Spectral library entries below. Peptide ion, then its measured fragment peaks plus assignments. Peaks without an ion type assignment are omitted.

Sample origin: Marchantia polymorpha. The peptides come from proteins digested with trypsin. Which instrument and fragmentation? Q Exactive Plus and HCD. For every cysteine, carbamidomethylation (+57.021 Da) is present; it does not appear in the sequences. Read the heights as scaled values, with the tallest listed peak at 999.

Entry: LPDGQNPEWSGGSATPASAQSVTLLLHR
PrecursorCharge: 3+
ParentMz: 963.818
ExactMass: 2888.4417
mzs: [1392.793, 696.900, 938.576, 752.477, 625.293, 1066.633, 1497.656, 1224.707, 1133.080, 1037.464, 425.260, 851.381, 1137.673, 1479.651, 312.178, 851.542, 175.118, 538.344, 1124.499, 256.129, 1396.597, 687.895, 455.224, 612.857, 1295.741, 957.819, 511.252, 651.431, 169.096]
intensities: [999, 962, 426, 368, 359, 358, 326, 298, 250, 243, 241, 215, 212, 202, 198, 195, 192, 175, 153, 130, 129, 128, 124, 120, 103, 102, 93, 91, 89]
label: ["y13", "y13^2+", "y8", "y6", "b6", "y9", "b15", "y11", "y22^2+", "b9", "y3", "b8", "y10", "b15-18", "y2", "y7", "y1", "y4", "b10", "internal PAS", "b14", "y13-18^2+", "internal PASAQ", "y11^2+", "y12", "parent-18^3+", "b5", "y5", "internal PA"]
Match confidence: fairly confident, 85%
Other possibilities: PLDGQNPEWSGGSATPASAQSVTLLLHR (doubtful, 15%)

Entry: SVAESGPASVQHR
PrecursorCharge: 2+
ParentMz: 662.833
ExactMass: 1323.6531
mzs: [175.118, 159.112, 187.107, 938.477, 110.071, 794.427, 851.446, 258.144, 569.783, 1138.551, 201.086, 534.265, 469.742, 626.332, 288.119]
intensities: [999, 952, 913, 902, 890, 889, 822, 627, 557, 388, 365, 359, 273, 260, 205]
label: ["y1", "a2", "b2", "y9", "immonium H", "y7", "y8", "b3", "y11^2+", "y11", "internal AE", "y10^2+", "y9^2+", "y5", "internal AES"]
Match confidence: confident, 99%

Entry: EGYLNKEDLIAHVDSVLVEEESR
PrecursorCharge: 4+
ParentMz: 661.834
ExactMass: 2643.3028
mzs: [649.277, 748.345, 520.235, 883.440, 833.906, 842.910, 262.150, 391.193, 892.445, 948.987, 799.394, 631.267, 102.055, 110.071, 861.429, 185.165, 692.348, 741.881, 136.075, 175.119, 229.118, 350.134, 790.391, 201.123, 374.676, 1246.632, 502.224, 683.341, 213.159, 373.182, 939.979, 245.124]
intensities: [999, 522, 519, 416, 369, 312, 301, 216, 213, 203, 188, 165, 156, 136, 123, 121, 118, 115, 113, 99, 95, 92, 92, 87, 78, 57, 57, 51, 47, 42, 41, 39]
label: ["y5", "y6", "y4", "b16-18^2+", "b15-18^2+", "b15^2+", "y2", "y3", "b16^2+", "b17^2+", "b14^2+", "y5-18", "a1", "immonium H", "y7", "internal VL-28", "b12^2+", "b13^2+", "immonium Y", "y1", "internal DL", "b3", "b14-18^2+", "internal DL-28", "y6^2+", "b11", "y4-18", "b12-18^2+", "internal VL", "y3-18", "b17-18^2+", "y2-17"]
Match confidence: confident, 99%